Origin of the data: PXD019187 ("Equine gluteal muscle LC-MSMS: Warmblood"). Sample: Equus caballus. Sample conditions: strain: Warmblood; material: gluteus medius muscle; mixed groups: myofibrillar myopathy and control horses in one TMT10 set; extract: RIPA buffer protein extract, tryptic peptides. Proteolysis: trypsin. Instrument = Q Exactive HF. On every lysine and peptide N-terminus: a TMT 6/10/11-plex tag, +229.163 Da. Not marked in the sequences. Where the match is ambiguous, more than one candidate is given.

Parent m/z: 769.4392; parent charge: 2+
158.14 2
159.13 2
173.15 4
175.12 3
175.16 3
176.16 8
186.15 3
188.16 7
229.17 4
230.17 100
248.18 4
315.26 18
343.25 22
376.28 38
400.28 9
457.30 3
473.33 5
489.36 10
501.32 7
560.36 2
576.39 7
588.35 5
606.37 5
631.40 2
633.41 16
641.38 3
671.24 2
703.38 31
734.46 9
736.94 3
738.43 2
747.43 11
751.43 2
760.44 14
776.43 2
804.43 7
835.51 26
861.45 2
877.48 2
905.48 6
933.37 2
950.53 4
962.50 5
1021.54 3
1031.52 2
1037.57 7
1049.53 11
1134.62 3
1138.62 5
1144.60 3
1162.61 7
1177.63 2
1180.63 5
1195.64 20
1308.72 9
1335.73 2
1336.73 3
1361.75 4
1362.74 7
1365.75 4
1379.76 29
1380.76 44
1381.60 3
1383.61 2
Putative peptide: LGTSDTTGSLK
Reliability: 99%
Could also be: -
Calculated mass: 1536.8765 Da
Intensity explained: 68%
Backbone bonds with an ion: 10 of 10
Protein match: Synemin (SYNM, A0A9L0S1K2)
Species: Equus caballus
What each peak is: cleaved tag 230.17, a1 315.26, b1 343.25, y1 376.28, b2 400.28, a3 473.33, y2 489.36, b3 501.32, a4 560.36, y3 576.39, b4 588.35, y4 633.41, b5 703.38, y5 734.46, precursor-H2O^2+ 760.44, a6 776.43, b6 804.43, y6 835.51, a7 877.48, b7 905.48, y7 950.53, b8 962.50, a9 1021.54, b9-H2O 1031.52, y8 1037.57, b9 1049.53, a10 1134.62, y9 1138.62, b10-H2O 1144.60, b10 1162.61, y10-H2O 1177.63, y10 1195.64